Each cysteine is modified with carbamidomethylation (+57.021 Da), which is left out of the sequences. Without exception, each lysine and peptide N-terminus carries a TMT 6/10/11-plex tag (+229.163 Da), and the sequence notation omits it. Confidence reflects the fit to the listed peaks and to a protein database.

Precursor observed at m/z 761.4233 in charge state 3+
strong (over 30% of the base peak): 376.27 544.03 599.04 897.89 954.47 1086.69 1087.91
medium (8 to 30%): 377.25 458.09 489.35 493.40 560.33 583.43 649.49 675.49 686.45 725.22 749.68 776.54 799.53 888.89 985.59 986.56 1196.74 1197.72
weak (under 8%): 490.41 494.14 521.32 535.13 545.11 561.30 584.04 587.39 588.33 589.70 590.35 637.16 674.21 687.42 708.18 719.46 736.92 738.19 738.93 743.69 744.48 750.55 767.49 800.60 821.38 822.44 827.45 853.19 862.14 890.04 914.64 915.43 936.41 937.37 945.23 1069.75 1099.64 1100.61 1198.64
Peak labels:
- 376.27: y1+ +K
- 489.35: y2+ +L
- 560.33: y3+ +A
- 675.49: y4+ +D
- 776.54: y5+ +T
- 1099.64: y7+ +YC
- 1196.74: y8+ +P
- 599.04: y8++
- 649.49: y9++ +T
- 587.39: b3+ +FPL
- 686.45: b4+ +V
- 799.53: b5+ +L
- 914.64: b6+ +D
- 985.59: b7+ +A
- 493.40: b7++
- 1086.69: b8+ +T
- 544.03: b8++
- 862.14: b13++
- 897.89: b14++ +A
- 954.47: b15++ +L
- 583.43: b9-H2O++
- 490.41: y2+ isotope
- 561.30: y3+ isotope
- 588.33: b3+ isotope
- 687.42: b4+ isotope
- 800.60: b5+ isotope
- 1100.61: y7+ isotope
- 1197.72: y8+ isotope
Proposed sequence: FPLVLDATPYCTDALK, confident
Modified residues: only the fixed ones
Elemental formula: C100[13C]8H170N20[15N]2O29S
Mass error: +2.1 ppm
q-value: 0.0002
Species: Paratrimastix pyriformis
Observed mass: 2281.248 Da
Order taken from the database: F1-L3, Y10-C11

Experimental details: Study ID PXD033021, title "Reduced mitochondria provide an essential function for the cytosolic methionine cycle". The biological material was derived from Paratrimastix pyriformis. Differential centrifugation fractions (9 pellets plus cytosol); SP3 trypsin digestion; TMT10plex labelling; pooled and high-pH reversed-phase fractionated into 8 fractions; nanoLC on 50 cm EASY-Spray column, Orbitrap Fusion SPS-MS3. Experimental condition: material: cells; tmt channels: differential centrifugation subcellular fractions (LOPIT). Protease for the digest: trypsin. Acquired on Orbitrap Fusion with CID. Expect fragment mass errors of up to 0.5 m/z.